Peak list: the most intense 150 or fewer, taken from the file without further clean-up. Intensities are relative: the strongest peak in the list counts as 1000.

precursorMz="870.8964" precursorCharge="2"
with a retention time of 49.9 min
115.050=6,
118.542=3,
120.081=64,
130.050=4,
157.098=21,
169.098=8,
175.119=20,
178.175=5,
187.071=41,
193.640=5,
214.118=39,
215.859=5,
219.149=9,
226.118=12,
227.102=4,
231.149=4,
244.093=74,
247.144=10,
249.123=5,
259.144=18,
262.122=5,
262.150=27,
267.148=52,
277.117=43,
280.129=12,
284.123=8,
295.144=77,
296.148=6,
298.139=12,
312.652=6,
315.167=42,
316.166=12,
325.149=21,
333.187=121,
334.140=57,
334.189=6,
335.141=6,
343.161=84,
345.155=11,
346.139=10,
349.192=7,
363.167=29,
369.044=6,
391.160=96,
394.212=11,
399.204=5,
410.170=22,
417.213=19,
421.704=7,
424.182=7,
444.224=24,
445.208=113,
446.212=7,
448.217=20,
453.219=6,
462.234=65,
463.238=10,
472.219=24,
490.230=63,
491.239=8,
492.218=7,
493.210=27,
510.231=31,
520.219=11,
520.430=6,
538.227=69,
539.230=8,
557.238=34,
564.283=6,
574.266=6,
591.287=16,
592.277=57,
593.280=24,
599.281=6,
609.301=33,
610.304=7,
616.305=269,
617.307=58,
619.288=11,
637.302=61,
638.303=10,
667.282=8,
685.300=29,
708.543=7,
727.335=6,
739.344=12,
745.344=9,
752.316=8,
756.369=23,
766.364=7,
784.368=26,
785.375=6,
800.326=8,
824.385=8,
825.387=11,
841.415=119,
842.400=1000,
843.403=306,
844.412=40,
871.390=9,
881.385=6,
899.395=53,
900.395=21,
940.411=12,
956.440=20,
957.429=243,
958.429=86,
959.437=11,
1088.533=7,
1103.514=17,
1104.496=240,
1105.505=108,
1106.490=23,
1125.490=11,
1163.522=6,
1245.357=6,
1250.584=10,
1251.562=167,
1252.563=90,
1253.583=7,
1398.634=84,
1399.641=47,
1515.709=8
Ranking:
  VGGEFFFDPQ[Deamidated]PADASR (prob. 99%)
PTMs: deamidation on Q10; Elemental formula: C79H109N19O26; Theoretical neutral mass: 1739.7791 Da; Precursor mass error: -0.5 ppm; Measured neutral mass: 1739.778 Da; Residues the ladder does not order: V1-G2, P11-A12
Fragment annotation: 115.05 [int(GG)], 120.08 [imm. F], 157.10 [b2+], 169.10 [int(PA)], 175.12 [y1+], 187.07 [int(GE)], 214.12 [b3+], 227.10 [int(PQ[Deamidated])], 244.09 [int(GGE)], 249.12 [int(EF-CO)], 262.15 [y2+], 267.15 [int(FF-CO)], 277.12 [int(EF)], 284.12 [int(PAD)], 295.14 [int(FF)], 296.15 [int(FF) M+1], 298.14 [int(Q[Deamidated]PA)], 315.17 [a4+], 316.17 [y3-NH3+], 325.15 [b4-H2O+], 333.19 [y3+], 334.14 [int(GEF)], 334.19 [y3+ M+1], 335.14 [int(GEF) M+1], 343.16 [b4+], 391.16 [int(GGEF)], 410.17 [int(FFD)], 421.70 [y8++], 448.22 [y4+], 462.23 [a5+], 463.24 [a5+ M+1], 472.22 [b5-H2O+], 490.23 [b5+], 557.24 [int(FFFD)], 599.28 [y6-NH3+], 609.30 [a6+], 610.30 [a6+ M+1], 616.31 [y6+], 617.31 [y6+ M+1], 619.29 [b6-H2O+], 637.30 [b6+], 638.30 [b6+ M+1], 727.34 [y7-H2O+], 745.34 [y7+], 756.37 [a7+], 766.36 [b7-H2O+], 784.37 [b7+], 785.38 [b7+ M+1], 824.39 [y8-H2O+], 842.40 [y8+], 843.40 [y8+ M+1], 844.41 [y8+ M+2], 881.39 [b8-H2O+], 899.40 [b8+], 900.40 [b8+ M+1], 940.41 [y9-NH3+], 957.43 [y9+], 958.43 [y9+ M+1], 959.44 [y9+ M+2], 1104.50 [y10+], 1105.51 [y10+ M+1], 1125.49 [b10+], 1251.56 [y11+], 1252.56 [y11+ M+1], 1398.63 [y12+], 1399.64 [y12+ M+1]

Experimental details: The sample was prepared from Homo sapiens. Proteolysis was carried out with trypsin. The peptide ions were fragmented by HCD.